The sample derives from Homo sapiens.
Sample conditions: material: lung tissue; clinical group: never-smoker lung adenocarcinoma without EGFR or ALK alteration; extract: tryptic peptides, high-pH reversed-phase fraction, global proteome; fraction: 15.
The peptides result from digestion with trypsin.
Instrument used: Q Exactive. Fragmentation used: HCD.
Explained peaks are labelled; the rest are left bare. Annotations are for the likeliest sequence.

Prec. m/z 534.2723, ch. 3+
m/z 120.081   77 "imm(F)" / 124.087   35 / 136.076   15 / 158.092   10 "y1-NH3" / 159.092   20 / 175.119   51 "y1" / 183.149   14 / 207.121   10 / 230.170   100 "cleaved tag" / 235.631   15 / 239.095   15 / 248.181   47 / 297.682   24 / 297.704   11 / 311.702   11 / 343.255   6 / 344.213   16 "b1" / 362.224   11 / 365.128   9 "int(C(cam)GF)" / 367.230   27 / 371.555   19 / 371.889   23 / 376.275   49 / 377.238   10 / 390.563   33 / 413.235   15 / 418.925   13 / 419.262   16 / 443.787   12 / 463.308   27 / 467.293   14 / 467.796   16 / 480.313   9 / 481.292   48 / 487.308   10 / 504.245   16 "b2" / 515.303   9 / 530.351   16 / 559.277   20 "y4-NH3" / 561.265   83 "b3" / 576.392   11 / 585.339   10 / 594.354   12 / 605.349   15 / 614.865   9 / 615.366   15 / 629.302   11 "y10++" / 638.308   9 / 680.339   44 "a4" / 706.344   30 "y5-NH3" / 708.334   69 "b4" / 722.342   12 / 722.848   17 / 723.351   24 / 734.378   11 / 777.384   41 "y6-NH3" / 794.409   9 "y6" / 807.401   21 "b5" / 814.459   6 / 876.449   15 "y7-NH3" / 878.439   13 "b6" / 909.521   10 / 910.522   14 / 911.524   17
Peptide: (tmt)-NC(cam)GFVAFMNRR
Probability correct: 99%
Mods: a TMT 6/10/11-plex tag on the N-terminus and carbamidomethylation on C2
Elemental formula: C66[13C]4H110N21[15N]O17S2
Mass error: -0.9 ppm
Bond coverage: 7 of 10
Neutral mass: 1599.795 Da
Order taken from the database: F7-R10